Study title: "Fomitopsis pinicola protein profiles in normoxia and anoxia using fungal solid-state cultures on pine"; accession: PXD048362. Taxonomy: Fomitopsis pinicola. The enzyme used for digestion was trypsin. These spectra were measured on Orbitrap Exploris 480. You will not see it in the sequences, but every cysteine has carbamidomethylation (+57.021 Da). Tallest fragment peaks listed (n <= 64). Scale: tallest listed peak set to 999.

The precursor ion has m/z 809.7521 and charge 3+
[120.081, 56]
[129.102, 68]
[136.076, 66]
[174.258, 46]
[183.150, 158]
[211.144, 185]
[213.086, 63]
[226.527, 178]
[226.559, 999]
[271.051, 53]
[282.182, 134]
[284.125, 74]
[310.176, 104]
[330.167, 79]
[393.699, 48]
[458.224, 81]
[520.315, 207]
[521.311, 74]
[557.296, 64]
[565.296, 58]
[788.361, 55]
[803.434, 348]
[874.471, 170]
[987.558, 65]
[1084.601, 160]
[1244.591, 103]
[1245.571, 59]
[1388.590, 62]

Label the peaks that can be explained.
{"y2": 310.176, "y4": 520.315, "y7": 803.434, "y8": 874.471, "y9": 987.558, "y10": 1084.601, "b3": 330.167, "b4": 458.224, "b5": 557.296, "b10": 1244.591, "y1-H2O": 129.102, "b2-H2O": 213.086, "internal-PL-CO": 183.150, "internal-PL": 211.144, "internal-PLA": 282.182, "internal-PAD": 284.125, "internal-PLAPAD": 565.296, "immonium Y": 136.076}

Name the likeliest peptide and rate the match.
{"[Acetyl]-STVQVEKWEDVPLAPADPIYK": "99%"}